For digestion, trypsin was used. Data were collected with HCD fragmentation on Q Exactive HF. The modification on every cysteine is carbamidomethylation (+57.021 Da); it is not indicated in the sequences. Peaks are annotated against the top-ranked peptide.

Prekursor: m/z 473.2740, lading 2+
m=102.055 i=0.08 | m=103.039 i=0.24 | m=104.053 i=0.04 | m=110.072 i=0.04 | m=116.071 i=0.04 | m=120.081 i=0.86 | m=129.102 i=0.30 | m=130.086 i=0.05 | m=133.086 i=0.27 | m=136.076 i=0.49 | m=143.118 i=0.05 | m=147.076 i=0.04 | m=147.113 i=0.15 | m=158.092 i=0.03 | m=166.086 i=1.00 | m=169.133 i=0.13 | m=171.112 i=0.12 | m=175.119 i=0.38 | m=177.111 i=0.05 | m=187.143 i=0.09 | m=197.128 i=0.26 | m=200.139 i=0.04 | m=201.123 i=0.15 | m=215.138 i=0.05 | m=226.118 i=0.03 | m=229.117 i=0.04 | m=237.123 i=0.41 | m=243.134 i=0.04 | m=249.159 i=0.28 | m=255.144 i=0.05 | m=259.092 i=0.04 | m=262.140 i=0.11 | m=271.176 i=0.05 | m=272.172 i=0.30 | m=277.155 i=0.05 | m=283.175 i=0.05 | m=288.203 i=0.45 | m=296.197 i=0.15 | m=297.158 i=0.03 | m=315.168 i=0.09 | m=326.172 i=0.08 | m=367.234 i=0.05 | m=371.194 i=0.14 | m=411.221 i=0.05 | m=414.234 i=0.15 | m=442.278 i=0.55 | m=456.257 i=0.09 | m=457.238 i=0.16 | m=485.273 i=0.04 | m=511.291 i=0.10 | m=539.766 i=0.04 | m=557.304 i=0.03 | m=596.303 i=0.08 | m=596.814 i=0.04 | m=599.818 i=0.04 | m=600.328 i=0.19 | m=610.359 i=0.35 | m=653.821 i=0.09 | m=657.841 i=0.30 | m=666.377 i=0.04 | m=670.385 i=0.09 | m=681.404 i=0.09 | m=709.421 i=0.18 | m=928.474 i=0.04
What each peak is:
- imm(F), 120.081
- y1, 166.086
- b2, 200.139
- y2, 237.123
- int(VPV), 296.197
- b3-H2O, 297.158
- b3, 315.168
- int(PVVA), 367.234
- int(DVPV), 411.221
- b4, 414.234
- b5, 511.291
- b6, 610.359
- b7, 709.421
Candidate: AKDVPVVAF
Est. probability: 0.99
Next best: none
Elemental formula: C45H72N10O12
Error: +0.3 ppm
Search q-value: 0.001
Residues whose order the peaks leave open: A1-K2